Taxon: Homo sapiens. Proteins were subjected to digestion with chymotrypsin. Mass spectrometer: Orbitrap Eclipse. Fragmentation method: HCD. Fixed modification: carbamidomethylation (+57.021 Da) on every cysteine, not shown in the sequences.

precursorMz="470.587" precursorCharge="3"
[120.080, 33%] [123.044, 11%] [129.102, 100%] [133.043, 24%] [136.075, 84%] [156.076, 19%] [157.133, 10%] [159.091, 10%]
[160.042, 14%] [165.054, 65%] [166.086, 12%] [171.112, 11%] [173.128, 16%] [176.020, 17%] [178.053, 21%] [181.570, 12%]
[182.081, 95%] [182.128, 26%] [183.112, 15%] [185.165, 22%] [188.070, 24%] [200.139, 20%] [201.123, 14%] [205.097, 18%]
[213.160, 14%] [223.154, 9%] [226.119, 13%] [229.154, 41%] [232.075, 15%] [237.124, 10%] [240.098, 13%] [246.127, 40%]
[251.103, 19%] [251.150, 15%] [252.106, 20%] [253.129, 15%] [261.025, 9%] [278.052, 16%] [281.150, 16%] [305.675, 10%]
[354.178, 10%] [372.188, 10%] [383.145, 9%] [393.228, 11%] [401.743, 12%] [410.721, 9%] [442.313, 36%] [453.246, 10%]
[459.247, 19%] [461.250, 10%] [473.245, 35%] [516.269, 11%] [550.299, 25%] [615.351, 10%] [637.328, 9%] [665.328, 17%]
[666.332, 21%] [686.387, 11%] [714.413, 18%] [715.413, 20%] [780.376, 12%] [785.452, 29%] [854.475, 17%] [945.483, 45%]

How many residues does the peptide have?
It has 13 residues.

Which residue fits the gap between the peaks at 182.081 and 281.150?
The peaks are 99.069 apart, matching valine (V) with residue mass 99.068.

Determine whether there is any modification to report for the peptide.
No, none to report.

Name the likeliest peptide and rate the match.
#1 AKSKAEVACIAVY | 99%

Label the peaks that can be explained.
C(cam) immonium	133.043
Y immonium	136.075
y1	182.081
b2-H2O	182.128
b2-NH3	183.112
b2	200.139
y2	281.150
b8++	393.228
b9++	473.245
b6	615.351
b7	714.413
b8	785.452
b9	945.483

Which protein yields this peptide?
General transcription factor II-I repeat domain-containing protein 2A (GTF2IRD2, Q86UP8), residues 38 to 50; the same sequence is also encoded elsewhere (other genes: 2).

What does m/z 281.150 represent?
Identity of m/z 281.150: y2 - the last 2 residues (VY), charge 1+.

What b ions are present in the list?
b2, b6, b7, b8 and b9.

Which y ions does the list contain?
y1 and y2.